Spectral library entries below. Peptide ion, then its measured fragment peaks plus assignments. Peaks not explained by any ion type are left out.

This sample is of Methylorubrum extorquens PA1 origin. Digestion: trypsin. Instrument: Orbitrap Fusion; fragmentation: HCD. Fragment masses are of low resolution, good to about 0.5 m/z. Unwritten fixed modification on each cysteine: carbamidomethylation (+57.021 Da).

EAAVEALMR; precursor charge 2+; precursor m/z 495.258
173.02[19] "a2"
175.08[11] "y1"
183.01[14] "b2-H2O"
201.16[19] "b2"
253.97[7] "b3-H2O"
272.02[14] "b3"
289.16[5] "y2-NH3"
306.12[16] "y2"
353.05[7] "b4-H2O"
353.94[1] "b4-H2O isotope"
371.30[4] "b4"
402.34[3] "y3-NH3"
419.22[15] "y3"
420.30[3] "y3 isotope"
482.15[3] "b5-H2O"
490.24[50] "y4"
491.27[9] "y4 isotope"
553.27[3] "b6-H2O"
554.17[1] "b6-H2O isotope"
601.40[11] "y5-H2O"
619.37[100] "y5"
620.37[20] "y5 isotope"
718.47[21] "y6"
719.49[9] "y6 isotope"
789.50[26] "y7"
790.46[6] "y7 isotope"
Estimated probability: 0.99

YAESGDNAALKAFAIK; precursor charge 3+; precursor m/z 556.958
129.14[24] "y1-H2O"
136.08[100] "immonium Y"
147.15[21] "y1"
207.11[67] "a2"
235.08[42] "b2"
260.12[15] "y2"
331.28[8] "y3"
346.13[5] "b3-H2O"
460.36[6] "y4-H2O"
478.35[17] "y4"
524.00[33] "y10^2+"
531.36[5] "y5-H2O"
549.46[16] "y5"
551.29[8] "precursor-H2O^3+"
610.03[20] "y12^2+"
644.38[9] "y13-H2O^2+"
653.54[31] "y13^2+"
677.37[15] "y6"
709.14[34] "y14-H2O^2+"
718.09[58] "y14^2+"
790.58[9] "y7"
861.62[13] "y8"
862.55[5] "y8 isotope"
932.67[14] "y9"
1046.73[7] "y10"
Estimated probability: 0.99

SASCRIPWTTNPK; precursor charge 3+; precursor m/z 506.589
129.18[5] "y1-H2O"
130.15[5] "y1-NH3"
131.11[41] "a2"
147.22[2] "y1"
226.16[6] "y2-H2O"
244.14[20] "y2"
341.19[3] "y3-NH3"
358.20[5] "y3"
386.87[7] "b7^2+"
422.27[9] "y7^2+"
459.31[6] "y4"
460.37[2] "y4 isotope"
557.06[4] "y9^2+"
560.32[25] "y5"
561.23[8] "y5 isotope"
562.27[9] "b5"
637.03[14] "y10^2+"
675.40[5] "b6"
676.58[1] "b6 isotope"
680.60[100] "y11^2+"
716.01[8] "y12^2+"
746.50[7] "y6"
747.35[2] "y6 isotope"
772.44[2] "b7"
826.45[2] "y7-NH3"
843.46[20] "y7"
844.42[3] "y7 isotope"
Estimated probability: 0.99